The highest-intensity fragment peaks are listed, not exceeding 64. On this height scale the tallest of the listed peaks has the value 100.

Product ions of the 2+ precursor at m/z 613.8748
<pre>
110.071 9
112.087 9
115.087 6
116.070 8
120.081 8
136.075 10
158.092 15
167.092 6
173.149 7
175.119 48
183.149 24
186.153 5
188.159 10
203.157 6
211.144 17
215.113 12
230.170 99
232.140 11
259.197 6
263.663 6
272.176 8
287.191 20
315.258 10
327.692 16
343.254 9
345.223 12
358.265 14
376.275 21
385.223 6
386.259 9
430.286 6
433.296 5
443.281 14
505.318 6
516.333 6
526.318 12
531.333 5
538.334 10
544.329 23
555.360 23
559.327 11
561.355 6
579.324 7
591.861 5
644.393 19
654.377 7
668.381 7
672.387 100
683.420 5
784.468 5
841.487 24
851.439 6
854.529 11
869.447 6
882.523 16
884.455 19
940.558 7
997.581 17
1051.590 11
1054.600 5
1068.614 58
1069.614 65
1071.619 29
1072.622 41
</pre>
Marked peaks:
m/z 175.119: y1
m/z 232.140: y2
m/z 345.223: y3
m/z 555.360: y5
m/z 683.420: y6
m/z 784.468: y7
m/z 841.487: y8
m/z 940.558: y9
m/z 287.191: b1
m/z 386.259: b2
m/z 443.281: b3
m/z 544.329: b4
m/z 672.387: b5
m/z 882.523: b7
m/z 158.092: y1-NH3
m/z 215.113: y2-NH3
m/z 538.334: y5-NH3
m/z 526.318: b4-H2O
m/z 654.377: b5-H2O
m/z 259.197: a1
m/z 358.265: a2
m/z 516.333: a4
m/z 644.393: a5
m/z 854.529: a7
m/z 112.087: imm(R-NH3)
m/z 230.170: whole tag
Top candidate: (+229.16)-GVGTQPILGR
Confidence: confident, 99%
Backbone bonds with an ion: 8 of 9; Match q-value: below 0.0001; Organism: Drosophila melanogaster; Precursor neutral mass: 1225.735 Da

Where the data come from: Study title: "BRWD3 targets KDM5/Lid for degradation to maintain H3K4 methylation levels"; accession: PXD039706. The sample material stems from Drosophila melanogaster. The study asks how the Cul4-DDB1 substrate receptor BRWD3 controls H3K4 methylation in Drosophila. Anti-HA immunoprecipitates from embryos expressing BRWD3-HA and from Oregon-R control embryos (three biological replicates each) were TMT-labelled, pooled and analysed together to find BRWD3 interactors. Experimental condition: material: embryos; time: 18-24 h after egg laying; extract: anti-HA immunoprecipitation; mixed conditions: BRWD3-HA IP and Oregon-R control IP, 3 replicates each. Proteins were subjected to digestion with trypsin. Fragmentation by HCD; spectra measured on Orbitrap Fusion.